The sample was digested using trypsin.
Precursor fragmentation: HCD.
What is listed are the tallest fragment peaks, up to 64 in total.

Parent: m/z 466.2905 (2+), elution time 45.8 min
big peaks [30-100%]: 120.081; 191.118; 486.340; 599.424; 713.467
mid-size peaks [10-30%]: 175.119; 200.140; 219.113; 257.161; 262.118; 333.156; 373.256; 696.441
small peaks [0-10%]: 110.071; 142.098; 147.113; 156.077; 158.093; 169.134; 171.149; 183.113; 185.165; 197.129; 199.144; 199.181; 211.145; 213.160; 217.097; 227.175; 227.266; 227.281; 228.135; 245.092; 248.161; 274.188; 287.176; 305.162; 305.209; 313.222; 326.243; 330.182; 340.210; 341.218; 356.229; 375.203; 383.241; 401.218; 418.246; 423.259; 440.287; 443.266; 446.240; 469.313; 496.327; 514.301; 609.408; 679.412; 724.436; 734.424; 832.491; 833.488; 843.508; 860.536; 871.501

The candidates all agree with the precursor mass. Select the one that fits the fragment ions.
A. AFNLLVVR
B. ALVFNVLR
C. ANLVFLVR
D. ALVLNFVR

Candidate A, AFNLLVVR.

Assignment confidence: very high, 99%
Matched peaks:
120.081	imm. F
158.093	y1-NH3
171.149	internal-VV-CO
175.119	y1
185.165	internal-LV-CO
191.118	a2
199.144	internal-VV
199.181	internal-LL-CO
200.140	internal-NL-CO
213.160	internal-LV
219.113	b2
227.175	internal-LL
228.135	internal-NL
257.161	y2-NH3
262.118	internal-FN
274.188	y2
305.162	a3
326.243	internal-LLV
333.156	b3
341.218	internal-NLL
356.229	y3-NH3
373.256	y3
375.203	internal-FNL
418.246	a4
440.287	internal-NLLV
446.240	b4
469.313	y4-NH3
486.340	y4
599.424	y5
696.441	y6-NH3
713.467	y6
843.508	y7-NH3
860.536	y7